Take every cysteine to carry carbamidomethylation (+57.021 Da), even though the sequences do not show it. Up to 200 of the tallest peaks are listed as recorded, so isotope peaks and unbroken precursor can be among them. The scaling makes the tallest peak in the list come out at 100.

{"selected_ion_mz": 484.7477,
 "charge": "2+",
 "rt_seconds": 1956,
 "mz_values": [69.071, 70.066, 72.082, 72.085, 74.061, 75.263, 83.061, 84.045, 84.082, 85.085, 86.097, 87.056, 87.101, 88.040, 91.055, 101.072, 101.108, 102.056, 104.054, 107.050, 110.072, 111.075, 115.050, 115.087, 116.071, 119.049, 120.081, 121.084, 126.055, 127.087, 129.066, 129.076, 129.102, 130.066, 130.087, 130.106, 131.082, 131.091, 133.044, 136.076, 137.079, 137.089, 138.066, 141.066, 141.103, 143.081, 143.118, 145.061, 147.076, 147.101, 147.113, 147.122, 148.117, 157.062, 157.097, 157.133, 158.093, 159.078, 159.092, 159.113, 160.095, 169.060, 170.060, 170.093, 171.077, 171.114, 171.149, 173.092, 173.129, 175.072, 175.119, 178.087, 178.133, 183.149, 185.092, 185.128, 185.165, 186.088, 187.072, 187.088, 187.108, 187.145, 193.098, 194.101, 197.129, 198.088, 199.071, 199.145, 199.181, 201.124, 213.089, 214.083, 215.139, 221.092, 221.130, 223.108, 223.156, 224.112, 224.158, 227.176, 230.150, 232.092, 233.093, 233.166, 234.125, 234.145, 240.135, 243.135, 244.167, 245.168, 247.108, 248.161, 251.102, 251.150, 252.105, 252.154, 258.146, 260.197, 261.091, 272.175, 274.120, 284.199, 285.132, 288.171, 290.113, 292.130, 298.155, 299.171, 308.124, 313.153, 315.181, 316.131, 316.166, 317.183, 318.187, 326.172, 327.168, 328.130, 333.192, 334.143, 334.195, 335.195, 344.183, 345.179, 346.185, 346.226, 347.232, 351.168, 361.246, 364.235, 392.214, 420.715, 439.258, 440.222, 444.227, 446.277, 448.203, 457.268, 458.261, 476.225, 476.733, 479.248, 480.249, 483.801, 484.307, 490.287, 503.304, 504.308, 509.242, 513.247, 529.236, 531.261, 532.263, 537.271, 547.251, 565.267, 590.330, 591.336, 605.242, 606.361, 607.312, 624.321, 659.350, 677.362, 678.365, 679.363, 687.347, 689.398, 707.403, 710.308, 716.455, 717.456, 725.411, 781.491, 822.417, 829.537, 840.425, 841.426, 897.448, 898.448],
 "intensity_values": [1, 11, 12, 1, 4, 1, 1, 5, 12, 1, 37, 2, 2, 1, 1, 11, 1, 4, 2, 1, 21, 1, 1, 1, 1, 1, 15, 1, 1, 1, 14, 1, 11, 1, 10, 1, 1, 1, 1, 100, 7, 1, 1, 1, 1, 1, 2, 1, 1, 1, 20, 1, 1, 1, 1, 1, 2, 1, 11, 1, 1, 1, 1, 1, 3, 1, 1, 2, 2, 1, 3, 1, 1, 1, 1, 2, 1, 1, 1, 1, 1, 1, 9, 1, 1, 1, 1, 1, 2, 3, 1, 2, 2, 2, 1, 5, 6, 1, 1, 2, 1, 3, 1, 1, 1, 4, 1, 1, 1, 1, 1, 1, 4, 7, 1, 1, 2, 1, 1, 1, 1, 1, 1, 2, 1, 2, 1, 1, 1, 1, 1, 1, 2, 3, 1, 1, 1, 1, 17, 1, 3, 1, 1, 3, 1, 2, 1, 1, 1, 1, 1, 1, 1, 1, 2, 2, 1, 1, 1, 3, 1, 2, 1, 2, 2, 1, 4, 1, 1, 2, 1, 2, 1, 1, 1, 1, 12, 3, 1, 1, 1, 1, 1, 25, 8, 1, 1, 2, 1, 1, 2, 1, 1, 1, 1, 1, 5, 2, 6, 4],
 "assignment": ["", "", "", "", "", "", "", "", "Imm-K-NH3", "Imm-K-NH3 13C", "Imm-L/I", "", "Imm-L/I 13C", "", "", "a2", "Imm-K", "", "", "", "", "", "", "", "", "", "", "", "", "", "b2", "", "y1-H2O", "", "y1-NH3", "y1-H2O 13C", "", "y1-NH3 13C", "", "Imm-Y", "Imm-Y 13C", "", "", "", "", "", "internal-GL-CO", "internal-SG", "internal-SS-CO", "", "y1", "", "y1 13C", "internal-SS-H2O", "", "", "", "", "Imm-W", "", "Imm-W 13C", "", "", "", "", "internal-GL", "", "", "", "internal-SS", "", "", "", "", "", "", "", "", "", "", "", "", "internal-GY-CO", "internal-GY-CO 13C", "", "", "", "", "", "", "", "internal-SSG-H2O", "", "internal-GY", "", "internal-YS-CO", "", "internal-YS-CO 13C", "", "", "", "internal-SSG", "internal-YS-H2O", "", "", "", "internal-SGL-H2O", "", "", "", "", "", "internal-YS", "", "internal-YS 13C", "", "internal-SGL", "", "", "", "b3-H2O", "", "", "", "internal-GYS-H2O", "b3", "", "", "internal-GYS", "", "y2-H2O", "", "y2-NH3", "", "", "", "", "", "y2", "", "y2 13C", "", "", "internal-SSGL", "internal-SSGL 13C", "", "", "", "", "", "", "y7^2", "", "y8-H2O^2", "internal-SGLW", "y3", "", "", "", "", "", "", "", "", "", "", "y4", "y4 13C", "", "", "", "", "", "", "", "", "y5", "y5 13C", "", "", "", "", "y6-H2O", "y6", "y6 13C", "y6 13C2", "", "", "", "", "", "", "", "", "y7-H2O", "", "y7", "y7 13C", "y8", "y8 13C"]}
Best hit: AGYSSGLWK
Confidence: high
PTMs: none
Formula: C45H65N11O13
Calculated mass: 967.4763 Da
Explained intensity: 63%
Cleavages seen: 8 of 8
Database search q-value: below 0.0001
Residues whose order the peaks leave open: none

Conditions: Apparently 1 µg total protein injected on a Q Exactive with a 12 cm column at room temperature; acetic acid may have been used in extraction. Proteins were proteolysed with trypsin. Fragmentation | HCD.